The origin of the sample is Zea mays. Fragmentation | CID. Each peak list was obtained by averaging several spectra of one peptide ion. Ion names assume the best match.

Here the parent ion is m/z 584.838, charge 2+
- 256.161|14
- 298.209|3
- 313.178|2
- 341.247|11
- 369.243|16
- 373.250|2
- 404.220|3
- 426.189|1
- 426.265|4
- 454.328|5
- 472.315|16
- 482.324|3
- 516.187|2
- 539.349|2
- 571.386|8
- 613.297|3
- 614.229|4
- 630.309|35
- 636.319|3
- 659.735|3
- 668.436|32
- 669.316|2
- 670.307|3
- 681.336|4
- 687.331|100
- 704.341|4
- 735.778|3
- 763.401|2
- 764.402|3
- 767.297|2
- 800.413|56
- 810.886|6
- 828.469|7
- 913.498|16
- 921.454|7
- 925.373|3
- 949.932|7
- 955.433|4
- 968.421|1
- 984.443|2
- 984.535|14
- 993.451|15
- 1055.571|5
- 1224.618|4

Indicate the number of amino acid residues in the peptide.
Peptide length = 12 residues.

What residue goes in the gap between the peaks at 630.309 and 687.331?
Gap 57.022: glycine (G), residue mass 57.021.

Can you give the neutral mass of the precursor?
1167.661 Da, obtained as 2 × (m/z − 1.00728).

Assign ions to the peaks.
404.220 (y4), 630.309 (y6 +PE), 687.331 (y7 +G), 800.413 (y8 +I), 913.498 (y9 +L), 984.535 (y10 +A), 1055.571 (y11 +A), 256.161 (b3 +LAA), 369.243 (b4 +L), 482.324 (b5 +I), 539.349 (b6 +G), 669.316 (y7-H2O), 670.307 (y7-NH3), 341.247 (a4), 454.328 (a5), 298.209 (internal ALI)

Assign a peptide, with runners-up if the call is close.
LAALIGPEAASR
How sure: 99%

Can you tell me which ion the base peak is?
At m/z 687.331 the ion is y7, which denotes the last 7 residues (GPEAASR), charge 1+.

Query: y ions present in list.
y4, y6, y7, y8, y9, y10 and y11.